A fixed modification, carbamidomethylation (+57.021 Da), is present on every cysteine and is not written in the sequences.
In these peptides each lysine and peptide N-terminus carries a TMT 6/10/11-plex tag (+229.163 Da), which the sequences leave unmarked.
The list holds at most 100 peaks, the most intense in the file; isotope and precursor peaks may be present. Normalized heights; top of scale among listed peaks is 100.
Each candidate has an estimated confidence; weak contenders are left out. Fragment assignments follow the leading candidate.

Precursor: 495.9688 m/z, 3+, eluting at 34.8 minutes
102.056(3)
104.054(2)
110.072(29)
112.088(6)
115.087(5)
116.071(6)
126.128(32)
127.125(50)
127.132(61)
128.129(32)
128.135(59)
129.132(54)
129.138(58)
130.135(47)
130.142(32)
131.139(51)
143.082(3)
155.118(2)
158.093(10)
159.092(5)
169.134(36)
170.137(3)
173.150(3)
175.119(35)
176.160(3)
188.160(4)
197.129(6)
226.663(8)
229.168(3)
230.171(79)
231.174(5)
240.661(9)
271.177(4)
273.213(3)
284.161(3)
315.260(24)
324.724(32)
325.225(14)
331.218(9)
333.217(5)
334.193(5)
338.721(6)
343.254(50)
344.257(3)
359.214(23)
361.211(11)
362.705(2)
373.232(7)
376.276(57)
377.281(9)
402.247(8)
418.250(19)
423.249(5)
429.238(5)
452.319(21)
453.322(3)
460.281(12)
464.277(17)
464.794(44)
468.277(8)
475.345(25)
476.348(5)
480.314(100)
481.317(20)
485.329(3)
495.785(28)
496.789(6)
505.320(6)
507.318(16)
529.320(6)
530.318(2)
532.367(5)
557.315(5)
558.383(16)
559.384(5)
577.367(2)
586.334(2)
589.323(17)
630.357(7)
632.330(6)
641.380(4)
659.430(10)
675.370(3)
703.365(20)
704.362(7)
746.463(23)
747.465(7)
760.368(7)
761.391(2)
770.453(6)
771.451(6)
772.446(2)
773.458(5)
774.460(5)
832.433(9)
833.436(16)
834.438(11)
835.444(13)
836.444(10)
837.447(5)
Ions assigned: 376.276 is y(1); 475.345 is y(2); 343.254 is b(1); 480.314 is b(2); 240.661 is b(2)^2; 577.367 is b(3); 338.721 is b(4)^2; 558.383 is y(3)-64; 659.430 is y(4)-64; 746.463 is y(5)-64; 373.232 is b(5)-18^2; 315.260 is a(1); 452.319 is a(2); 284.161 is PVS internal; 104.054 is imm M; 110.072 is imm H; 230.171 is cleaved tag; 126.128 is reporter ion; 127.125 is reporter ion; 127.132 is reporter ion; 128.129 is reporter ion; 128.135 is reporter ion; 129.132 is reporter ion; 129.138 is reporter ion; 130.135 is reporter ion; 130.142 is reporter ion; 131.139 is reporter ion; 231.174 is cleaved tag M+1; 344.257 is b(1) M+1; 377.281 is y(1) M+1; 453.322 is a(2) M+1; 476.348 is y(2) M+1; 481.317 is b(2) M+1; 559.384 is y(3)-64 M+1; 747.465 is y(5)-64 M+1
Suggested sequence: IHPVSTM(+15.99)VK (confidence 0.99)
PTMs: oxidation on M7
Mass error: +3.7 ppm
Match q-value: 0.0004
Taxon: Mus musculus
Residues the ladder does not order: S5-M7

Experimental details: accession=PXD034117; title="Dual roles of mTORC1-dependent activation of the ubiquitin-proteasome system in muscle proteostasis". The sample originates from Mus musculus. Sample details: material: skeletal muscle. Digestion: trypsin. Instrument used: Q Exactive HF.